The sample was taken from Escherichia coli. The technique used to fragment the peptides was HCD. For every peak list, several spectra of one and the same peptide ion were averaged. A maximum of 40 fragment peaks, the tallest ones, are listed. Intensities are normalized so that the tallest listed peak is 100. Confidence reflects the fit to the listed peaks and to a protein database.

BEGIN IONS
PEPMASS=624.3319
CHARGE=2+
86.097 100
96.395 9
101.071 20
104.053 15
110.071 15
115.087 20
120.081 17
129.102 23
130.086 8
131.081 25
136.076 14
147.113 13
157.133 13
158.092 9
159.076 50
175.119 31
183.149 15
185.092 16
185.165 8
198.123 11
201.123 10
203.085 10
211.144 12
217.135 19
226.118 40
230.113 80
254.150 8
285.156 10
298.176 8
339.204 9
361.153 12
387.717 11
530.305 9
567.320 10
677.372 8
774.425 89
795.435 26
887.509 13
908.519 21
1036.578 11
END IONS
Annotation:
| m/z | ion |
|---|---|
| 175.119 | y1 +R |
| 530.305 | y4 +LQN |
| 677.372 | y5 +F |
| 774.425 | y6 +P |
| 387.717 | y6²⁺ |
| 887.509 | y7 +L |
| 159.076 | b2 +SA |
| 230.113 | b3 +A |
| 361.153 | b4 +M |
| 158.092 | y1-NH3 |
| 131.081 | a2 |
| 183.149 | internal-LP-CO |
| 203.085 | internal-AM |
| 211.144 | internal-LP |
| 86.097 | imm(L/I) |
| 101.071 | imm(Q) |
| 104.053 | imm(M) |
| 120.081 | imm(F) |
Best match: SAAMLPFLQNR - secure, 99%
Chemical formula: C55H90N16O15S
Monoisotopic mass: 1246.6492 Da
Explained intensity: 62%
Organism: Escherichia coli
Stretches of unproven order: S1-A2, L8-N10